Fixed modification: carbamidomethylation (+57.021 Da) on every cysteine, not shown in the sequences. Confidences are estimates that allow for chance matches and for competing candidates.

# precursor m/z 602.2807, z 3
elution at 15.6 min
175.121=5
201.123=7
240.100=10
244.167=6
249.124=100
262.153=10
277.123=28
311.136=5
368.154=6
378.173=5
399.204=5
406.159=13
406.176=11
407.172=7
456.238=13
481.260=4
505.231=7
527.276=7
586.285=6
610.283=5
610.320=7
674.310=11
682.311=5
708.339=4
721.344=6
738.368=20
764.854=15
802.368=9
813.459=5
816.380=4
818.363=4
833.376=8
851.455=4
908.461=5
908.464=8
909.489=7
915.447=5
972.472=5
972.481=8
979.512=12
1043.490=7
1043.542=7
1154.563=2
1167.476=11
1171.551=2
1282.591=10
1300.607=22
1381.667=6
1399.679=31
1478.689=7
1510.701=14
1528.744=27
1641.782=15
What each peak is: y_1 +R 175.121; y_2 +S 262.153; y_3 +H 399.204; y_4 +G 456.238; y_5 +A 527.276; y_6 +M(ox) 674.310; y_7 +Q 802.368; y_8 +I 915.447; y_9 +G 972.472; y_10 +A 1043.490; y_11 +Q 1171.551; y_11++ 586.285; y_12 +E 1300.607; y_13 +V 1399.679; y_14 +E 1528.744; y_14++ 764.854; y_15 +L 1641.782; b_2 +M(diox)L 277.123; b_3 +E 406.159; b_4 +V 505.231; b_7 +EQA 833.376; y_7-CH4SO 738.368; y_8-CH4SO 851.455; y_10-CH4SO 979.512; y_12-H2O 1282.591; y_13-H2O 1381.667; y_14-H2O 1510.701; a_2 249.124; a_3 378.173
Suggested sequence: M(diox)LEVEQAGIQM(ox)AGHSR - 85%
Modified residues: dioxidation on M1 and oxidation on M11 | Elemental formula: C72H121N23O27S2 | Precursor mass error: -2.3 ppm | Backbone bonds with an ion: 15 of 15 | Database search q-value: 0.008 | Precursor neutral mass: 1803.820 Da | Residues whose order the peaks leave open: none

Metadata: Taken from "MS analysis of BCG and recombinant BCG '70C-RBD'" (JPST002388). Peptides were generated by digestion with trypsin. The measurements were made on TripleTOF 5600.